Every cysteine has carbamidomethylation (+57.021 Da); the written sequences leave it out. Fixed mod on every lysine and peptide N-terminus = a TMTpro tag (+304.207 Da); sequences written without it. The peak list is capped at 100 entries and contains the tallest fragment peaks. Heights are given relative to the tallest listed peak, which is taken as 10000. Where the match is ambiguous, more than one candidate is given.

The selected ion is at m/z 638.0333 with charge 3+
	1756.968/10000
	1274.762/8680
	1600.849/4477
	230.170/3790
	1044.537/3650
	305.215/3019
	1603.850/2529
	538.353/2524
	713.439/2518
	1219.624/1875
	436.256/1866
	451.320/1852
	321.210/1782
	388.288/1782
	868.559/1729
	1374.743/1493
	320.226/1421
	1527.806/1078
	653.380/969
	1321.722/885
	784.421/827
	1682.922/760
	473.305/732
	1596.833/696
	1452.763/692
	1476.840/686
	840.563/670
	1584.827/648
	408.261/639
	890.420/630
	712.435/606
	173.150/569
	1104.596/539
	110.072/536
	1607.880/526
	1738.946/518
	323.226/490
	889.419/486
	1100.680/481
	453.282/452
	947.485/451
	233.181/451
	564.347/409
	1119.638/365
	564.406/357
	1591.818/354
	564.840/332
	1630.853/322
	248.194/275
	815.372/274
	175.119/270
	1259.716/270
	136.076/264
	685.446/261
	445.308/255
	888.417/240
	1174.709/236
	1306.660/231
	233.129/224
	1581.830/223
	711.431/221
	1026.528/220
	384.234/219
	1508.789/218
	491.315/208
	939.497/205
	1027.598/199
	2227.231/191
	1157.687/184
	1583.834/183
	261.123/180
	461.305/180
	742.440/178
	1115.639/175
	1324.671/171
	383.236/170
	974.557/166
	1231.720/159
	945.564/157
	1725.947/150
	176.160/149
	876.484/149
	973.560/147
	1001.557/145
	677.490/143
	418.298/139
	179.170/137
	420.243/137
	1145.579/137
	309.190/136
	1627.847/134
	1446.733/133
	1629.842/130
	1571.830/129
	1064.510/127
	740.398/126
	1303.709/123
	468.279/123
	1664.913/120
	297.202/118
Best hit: MKPYMDSK, 99%
Modifications: only the fixed ones | Formula: C67[13C]21H145N13[15N]6O22S2 | Theoretical neutral mass: 1911.0780 Da | Precursor mass error: +0.1 ppm | Organism: Python bivittatus | Peptide ends: one end was not made by the enzyme
Identified fragments: y(1) at 451.320; y(2) at 538.353; y(3) at 653.380; y(4) at 784.421; y(5) at 947.485; y(6) at 1044.537; y(7) at 1476.840; b(1) at 436.256; b(2) at 868.559; b(4)^2 at 564.840; b(5) at 1259.716; b(6) at 1374.743; y(6)-18 at 1026.528; a(1) at 408.261; a(2) at 840.563; a(5) at 1231.720; Imm-Y at 136.076; cleaved tag at 305.215

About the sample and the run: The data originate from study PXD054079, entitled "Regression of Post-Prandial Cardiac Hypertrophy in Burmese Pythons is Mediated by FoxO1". This one is from Python bivittatus. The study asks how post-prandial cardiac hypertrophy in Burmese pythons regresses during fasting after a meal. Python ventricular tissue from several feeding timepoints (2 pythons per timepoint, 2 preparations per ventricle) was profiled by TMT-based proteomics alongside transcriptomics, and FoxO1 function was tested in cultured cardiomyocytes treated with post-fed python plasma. Sample details: material: heart ventricle tissue; mixed: pooled feeding timepoints (TMT multiplex). Protease: trypsin. Data acquired on Q Exactive HF-X. Charge deconvolution was applied to those fragments whose charge was readable.